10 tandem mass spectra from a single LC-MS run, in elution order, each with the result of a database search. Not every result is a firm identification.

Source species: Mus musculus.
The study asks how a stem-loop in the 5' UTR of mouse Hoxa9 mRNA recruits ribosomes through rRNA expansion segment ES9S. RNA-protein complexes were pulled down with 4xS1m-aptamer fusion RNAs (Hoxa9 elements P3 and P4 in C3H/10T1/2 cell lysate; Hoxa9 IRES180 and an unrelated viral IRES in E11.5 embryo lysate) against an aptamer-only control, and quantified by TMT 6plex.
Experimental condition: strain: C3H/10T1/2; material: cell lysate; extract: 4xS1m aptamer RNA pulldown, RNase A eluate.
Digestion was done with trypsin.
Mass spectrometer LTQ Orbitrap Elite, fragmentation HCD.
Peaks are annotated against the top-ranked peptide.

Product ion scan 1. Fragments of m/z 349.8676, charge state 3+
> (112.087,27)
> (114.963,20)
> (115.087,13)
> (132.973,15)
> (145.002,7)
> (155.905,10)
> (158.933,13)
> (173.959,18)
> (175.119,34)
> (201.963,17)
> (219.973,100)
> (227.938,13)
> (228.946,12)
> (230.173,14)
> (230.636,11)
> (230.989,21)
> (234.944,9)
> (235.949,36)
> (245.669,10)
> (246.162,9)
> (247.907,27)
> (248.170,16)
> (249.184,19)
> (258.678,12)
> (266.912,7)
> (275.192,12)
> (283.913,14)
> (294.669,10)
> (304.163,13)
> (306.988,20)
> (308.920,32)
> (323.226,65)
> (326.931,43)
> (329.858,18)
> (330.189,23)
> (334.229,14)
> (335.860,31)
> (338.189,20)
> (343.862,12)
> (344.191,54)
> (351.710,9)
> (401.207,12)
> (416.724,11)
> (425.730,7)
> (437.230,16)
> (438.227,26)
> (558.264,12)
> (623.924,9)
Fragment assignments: none made
ID: unknown

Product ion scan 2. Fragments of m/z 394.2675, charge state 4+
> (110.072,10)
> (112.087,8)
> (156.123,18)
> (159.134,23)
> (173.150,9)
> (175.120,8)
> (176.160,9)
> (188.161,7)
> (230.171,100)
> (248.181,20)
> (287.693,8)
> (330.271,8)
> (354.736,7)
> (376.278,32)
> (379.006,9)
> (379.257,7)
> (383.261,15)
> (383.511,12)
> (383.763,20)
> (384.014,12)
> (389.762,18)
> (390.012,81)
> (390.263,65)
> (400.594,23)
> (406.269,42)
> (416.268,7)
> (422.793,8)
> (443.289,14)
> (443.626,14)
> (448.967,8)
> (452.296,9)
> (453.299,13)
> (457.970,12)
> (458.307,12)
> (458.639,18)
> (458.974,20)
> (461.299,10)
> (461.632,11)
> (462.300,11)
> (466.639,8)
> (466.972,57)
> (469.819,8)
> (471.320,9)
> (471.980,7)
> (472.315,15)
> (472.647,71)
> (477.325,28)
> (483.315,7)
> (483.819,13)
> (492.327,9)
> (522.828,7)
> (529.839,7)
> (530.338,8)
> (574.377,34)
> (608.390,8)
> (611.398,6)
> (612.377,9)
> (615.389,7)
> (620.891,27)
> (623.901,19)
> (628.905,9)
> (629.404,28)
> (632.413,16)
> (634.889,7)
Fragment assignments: y1 at 376.278 | y2 at 477.325 | y3 at 574.377 | y3(2+) at 287.693 | y5(2+) at 416.268 | b3(2+) at 422.793 | b4-17(2+) at 492.327 | prec-18(4+) at 389.762 | prec-17(4+) at 390.012 | R-17 immonium at 112.087 | whole tag at 230.171 | prec-17(4+) 13C at 390.263
ID: [+229.1629]-K[+229.1629]RTRPTK[+229.1629], more likely than not, 75%

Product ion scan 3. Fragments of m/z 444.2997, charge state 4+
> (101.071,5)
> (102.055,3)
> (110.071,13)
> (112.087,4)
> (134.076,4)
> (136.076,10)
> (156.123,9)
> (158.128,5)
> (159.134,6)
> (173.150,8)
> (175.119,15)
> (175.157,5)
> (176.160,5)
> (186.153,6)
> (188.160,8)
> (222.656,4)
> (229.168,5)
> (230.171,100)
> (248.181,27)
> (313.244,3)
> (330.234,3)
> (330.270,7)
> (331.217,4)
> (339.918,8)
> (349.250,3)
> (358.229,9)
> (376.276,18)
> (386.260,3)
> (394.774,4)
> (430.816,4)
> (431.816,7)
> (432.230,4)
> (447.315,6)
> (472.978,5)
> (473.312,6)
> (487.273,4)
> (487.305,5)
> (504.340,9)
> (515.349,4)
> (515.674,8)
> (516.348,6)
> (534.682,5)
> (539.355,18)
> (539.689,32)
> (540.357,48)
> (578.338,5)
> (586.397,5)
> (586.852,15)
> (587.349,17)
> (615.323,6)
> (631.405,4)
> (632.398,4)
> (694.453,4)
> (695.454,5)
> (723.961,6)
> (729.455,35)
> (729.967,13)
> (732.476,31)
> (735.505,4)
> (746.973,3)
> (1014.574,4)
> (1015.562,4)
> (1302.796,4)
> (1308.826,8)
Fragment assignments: y1 at 376.276 | y2 at 504.340 | y3 at 632.398 | y4 at 729.455 | b1 at 331.217 | b3(3+) at 349.250 | y2-17 at 487.305 | Q immonium at 101.071 | whole tag at 230.171
ID: [+229.1629]-TK[+229.1629]K[+229.1629]PQQK[+229.1629], more likely than not, 80%

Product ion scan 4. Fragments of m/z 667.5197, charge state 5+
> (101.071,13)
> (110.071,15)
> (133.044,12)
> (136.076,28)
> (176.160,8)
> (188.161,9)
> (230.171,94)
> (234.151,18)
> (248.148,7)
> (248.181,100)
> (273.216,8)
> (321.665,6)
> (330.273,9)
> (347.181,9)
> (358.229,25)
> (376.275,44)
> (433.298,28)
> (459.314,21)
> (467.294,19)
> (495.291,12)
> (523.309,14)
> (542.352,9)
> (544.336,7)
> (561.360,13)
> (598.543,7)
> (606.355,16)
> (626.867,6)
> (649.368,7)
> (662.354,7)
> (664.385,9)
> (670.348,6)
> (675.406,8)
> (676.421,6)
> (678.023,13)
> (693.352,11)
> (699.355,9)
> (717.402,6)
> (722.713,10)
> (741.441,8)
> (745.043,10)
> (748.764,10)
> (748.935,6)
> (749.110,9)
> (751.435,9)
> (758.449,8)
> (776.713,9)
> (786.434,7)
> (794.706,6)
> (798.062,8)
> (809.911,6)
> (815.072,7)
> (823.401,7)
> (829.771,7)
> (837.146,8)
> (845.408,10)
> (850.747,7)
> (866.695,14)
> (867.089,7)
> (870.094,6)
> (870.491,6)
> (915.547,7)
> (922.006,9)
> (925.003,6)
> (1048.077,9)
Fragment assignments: none made
ID: none found

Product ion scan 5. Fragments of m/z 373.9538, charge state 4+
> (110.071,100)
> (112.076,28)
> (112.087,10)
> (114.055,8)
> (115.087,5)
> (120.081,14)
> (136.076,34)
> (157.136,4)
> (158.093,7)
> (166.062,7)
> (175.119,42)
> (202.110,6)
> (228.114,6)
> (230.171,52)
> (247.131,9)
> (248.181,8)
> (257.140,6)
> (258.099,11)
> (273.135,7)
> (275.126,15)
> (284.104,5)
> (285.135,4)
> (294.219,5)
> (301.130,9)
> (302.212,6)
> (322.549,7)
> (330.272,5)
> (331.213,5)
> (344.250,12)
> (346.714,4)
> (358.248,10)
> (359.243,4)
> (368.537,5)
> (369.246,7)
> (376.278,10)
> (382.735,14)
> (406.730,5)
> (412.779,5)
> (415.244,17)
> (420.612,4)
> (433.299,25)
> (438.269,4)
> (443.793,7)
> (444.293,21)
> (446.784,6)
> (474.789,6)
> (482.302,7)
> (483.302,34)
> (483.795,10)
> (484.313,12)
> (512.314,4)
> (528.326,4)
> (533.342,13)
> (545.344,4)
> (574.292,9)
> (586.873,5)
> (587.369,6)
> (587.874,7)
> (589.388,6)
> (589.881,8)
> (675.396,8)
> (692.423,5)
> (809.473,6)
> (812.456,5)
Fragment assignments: y1 at 175.119 | y5 at 692.423 | y5(2+) at 346.714 | y6(2+) at 415.244 | y8(3+) at 368.537 | b1 at 114.055 | y1-17 at 158.093 | y4-17 at 528.326 | y5-17 at 675.396 | y6-17 at 812.456 | y6-17(2+) at 406.730 | H immonium at 110.071 | R-17 immonium at 112.087 | F immonium at 120.081 | Y immonium at 136.076
ID: [+42.0106]-ALYHHHFITRR, more likely than not, 75%

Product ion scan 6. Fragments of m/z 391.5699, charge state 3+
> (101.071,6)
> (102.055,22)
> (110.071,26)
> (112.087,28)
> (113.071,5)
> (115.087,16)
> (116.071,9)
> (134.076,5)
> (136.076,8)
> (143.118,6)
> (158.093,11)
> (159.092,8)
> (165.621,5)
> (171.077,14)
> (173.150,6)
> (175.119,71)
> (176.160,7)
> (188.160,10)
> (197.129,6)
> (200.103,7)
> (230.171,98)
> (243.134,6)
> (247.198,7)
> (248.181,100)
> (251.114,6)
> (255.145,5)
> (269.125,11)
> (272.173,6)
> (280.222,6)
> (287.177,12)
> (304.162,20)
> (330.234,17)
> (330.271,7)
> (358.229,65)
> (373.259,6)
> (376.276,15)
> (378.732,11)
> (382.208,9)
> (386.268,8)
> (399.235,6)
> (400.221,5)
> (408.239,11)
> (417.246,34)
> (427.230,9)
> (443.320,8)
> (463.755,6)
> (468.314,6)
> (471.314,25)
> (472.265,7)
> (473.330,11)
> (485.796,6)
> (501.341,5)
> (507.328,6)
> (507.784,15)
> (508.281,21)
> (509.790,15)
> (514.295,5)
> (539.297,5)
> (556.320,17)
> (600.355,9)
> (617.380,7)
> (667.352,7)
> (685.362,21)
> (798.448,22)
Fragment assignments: y1 at 175.119 | y2 at 304.162 | y3 at 417.246 | y4(2+) at 287.177 | y6(2+) at 408.239 | b1 at 358.229 | b2 at 471.314 | b3 at 600.355 | b4(2+) at 378.732 | y1-17 at 158.093 | y3-18 at 399.235 | y3-17 at 400.221 | y4-17 at 556.320 | y5-17 at 685.362 | y6-17 at 798.448 | a1 at 330.234 | a2 at 443.320 | Q immonium at 101.071 | E immonium at 102.055 | R-17 immonium at 112.087 | whole tag at 230.171
ID: [+229.1629]-QLERLER, highly likely, 95%

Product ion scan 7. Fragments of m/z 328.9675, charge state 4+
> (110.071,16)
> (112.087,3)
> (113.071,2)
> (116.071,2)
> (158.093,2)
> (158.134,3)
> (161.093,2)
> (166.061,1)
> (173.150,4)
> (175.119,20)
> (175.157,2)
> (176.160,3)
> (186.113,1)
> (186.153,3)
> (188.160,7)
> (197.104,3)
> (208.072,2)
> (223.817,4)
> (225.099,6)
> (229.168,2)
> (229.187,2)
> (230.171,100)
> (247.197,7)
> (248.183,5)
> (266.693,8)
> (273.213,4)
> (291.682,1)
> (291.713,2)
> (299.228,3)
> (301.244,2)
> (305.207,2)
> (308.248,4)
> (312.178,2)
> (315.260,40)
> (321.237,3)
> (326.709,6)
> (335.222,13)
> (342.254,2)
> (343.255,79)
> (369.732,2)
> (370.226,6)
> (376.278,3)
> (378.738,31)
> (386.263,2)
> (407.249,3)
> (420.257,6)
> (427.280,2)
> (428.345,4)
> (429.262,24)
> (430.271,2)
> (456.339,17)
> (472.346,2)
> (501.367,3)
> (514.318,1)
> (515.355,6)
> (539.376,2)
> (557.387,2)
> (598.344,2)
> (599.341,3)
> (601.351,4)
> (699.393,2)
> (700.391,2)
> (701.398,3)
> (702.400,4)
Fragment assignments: y1 at 175.119 | y2(2+) at 266.693 | y3(2+) at 335.222 | y3(3+) at 223.817 | y4(2+) at 378.738 | y5(2+) at 429.262 | b1 at 343.255 | b2 at 456.339 | b3 at 557.387 | y1-17 at 158.093 | y2-17 at 515.355 | y3-17(2+) at 326.709 | y4-18(2+) at 369.732 | y4-17(2+) at 370.226 | y5-18(2+) at 420.257 | b3-18 at 539.376 | a1 at 315.260 | a2 at 428.345 | internal-SH-28 at 197.104 | internal-SH at 225.099 | H immonium at 110.071 | R-17 immonium at 112.087 | whole tag at 230.171
ID: [+229.1629]-LLTSHK[+229.1629]R, highly likely, 95%

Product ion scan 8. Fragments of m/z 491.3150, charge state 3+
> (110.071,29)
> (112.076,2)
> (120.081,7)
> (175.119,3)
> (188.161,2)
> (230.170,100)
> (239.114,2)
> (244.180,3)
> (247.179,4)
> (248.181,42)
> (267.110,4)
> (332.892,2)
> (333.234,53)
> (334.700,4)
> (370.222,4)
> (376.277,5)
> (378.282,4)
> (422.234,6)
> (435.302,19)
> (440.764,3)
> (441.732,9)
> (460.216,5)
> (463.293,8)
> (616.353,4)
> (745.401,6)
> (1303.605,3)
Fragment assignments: none made
ID: no confident match

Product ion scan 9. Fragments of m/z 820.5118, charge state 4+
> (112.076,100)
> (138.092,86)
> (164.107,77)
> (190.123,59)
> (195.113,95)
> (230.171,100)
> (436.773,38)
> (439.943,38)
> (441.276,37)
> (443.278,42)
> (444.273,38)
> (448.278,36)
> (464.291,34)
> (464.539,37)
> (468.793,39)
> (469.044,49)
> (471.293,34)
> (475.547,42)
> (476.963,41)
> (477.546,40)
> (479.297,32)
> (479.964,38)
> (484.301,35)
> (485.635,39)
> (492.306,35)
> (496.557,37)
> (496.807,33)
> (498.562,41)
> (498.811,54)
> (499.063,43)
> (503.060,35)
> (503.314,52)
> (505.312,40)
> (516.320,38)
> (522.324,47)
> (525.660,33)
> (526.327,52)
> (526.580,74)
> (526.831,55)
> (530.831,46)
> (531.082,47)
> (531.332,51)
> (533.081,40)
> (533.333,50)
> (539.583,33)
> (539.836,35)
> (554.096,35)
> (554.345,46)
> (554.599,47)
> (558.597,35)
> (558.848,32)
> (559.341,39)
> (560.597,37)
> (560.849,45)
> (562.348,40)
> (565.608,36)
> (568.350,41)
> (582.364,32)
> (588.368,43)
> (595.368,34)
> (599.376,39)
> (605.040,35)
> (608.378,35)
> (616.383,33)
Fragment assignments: none made
ID: no confident match

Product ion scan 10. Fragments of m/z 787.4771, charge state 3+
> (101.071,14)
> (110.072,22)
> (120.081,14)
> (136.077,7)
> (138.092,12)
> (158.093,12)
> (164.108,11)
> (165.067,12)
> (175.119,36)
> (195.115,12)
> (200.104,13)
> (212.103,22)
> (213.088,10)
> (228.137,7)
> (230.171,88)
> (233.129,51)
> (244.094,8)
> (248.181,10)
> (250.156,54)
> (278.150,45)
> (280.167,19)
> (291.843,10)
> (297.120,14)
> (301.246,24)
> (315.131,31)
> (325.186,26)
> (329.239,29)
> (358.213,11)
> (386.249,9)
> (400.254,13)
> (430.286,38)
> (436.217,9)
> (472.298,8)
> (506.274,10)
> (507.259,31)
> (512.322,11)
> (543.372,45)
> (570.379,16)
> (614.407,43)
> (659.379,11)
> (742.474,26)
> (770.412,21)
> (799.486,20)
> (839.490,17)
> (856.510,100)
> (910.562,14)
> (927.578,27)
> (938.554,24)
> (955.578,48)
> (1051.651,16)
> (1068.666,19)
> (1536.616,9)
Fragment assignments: none made
ID: not identified